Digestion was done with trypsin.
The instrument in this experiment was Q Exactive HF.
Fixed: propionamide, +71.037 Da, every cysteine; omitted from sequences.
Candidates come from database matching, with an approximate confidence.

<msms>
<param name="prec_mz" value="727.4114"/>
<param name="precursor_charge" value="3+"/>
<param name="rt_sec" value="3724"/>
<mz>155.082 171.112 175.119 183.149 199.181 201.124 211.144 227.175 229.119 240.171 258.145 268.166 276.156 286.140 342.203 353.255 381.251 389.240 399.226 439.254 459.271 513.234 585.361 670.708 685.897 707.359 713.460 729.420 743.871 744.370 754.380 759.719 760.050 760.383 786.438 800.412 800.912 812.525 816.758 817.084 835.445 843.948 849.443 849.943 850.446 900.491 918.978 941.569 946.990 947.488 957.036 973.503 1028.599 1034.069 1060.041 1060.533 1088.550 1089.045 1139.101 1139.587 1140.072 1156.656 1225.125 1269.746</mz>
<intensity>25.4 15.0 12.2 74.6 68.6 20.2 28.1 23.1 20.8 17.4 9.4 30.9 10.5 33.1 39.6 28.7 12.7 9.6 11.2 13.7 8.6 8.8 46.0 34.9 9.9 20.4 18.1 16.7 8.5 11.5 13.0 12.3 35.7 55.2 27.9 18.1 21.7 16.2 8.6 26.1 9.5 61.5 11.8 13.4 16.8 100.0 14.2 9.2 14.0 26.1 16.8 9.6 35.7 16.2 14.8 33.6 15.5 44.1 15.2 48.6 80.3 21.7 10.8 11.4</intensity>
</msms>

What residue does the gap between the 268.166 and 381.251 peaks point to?
The observed gap, 113.085, agrees with the residue mass of leucine or isoleucine (L/I), 113.084.

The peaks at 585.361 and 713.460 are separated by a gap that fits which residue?
The residue mass of lysine (K) is 128.095, which matches the gap of 128.099.

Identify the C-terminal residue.
The residue is lysine (K).

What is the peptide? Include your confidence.
IGPILDNSTLQSEVKPVLEK, probability 0.99

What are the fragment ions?
171.112 [b(2)], 240.171 [a(3)], 258.145 [y(2)-H2O], 268.166 [b(3)], 276.156 [y(2)], 342.203 [internal-ILD], 353.255 [a(4)], 381.251 [b(4)], 389.240 [y(3)], 439.254 [internal-PILD], 585.361 [y(5)], 670.708 [y(18)³⁺], 685.897 [y(12)²⁺], 713.460 [y(6)], 729.420 [y(13)²⁺], 786.438 [y(14)²⁺], 812.525 [y(7)], 835.445 [y(15)-NH3²⁺], 843.948 [y(15)²⁺], 900.491 [y(16)²⁺], 941.569 [y(8)], 957.036 [y(17)²⁺], 1028.599 [y(9)], 1034.069 [y(19)²⁺], 1156.656 [y(10)], 1269.746 [y(11)]